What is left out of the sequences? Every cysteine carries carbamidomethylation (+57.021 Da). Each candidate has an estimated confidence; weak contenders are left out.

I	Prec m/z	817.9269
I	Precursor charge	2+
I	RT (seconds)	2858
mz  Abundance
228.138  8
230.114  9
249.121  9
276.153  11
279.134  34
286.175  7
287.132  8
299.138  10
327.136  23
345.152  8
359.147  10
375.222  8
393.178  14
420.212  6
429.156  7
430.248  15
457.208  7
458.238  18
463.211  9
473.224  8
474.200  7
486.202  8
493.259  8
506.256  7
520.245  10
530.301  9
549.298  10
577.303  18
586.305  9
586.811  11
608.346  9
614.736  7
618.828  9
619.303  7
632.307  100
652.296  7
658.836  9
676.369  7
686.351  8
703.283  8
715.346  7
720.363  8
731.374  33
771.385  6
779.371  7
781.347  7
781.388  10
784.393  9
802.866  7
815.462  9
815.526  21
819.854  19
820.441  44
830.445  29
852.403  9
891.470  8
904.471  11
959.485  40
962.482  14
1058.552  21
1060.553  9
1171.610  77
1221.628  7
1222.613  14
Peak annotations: 276.153 y2+ | 286.175 b3+ | 393.178 TQY internal | 486.202 PQME internal | 506.256 ITQY internal | 577.303 b5+ | 632.307 y5+ | 676.369 b6+ | 731.374 y6+ | 830.445 y7+ | 904.471 b8+ | 959.485 y8+ | 1058.552 y9+ | 1221.628 y10+
Top candidate: AITQYVEVVPQMEK, secure
Modifications: none; Elemental formula: C73H119N17O23S; Precursor mass error: +0.4 ppm; Share of listed intensity explained: 34%; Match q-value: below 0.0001; Observed mass: 1633.839 Da; Order not fixed by the main ion series: A1-T3, P10-M12, E13-K14

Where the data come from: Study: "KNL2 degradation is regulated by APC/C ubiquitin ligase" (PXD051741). The sample analysed here came from Arabidopsis thaliana. Sample details: extract: IgG bead affinity purification, in-gel tryptic digest. Digestion: trypsin. Instrument for these spectra: maXis.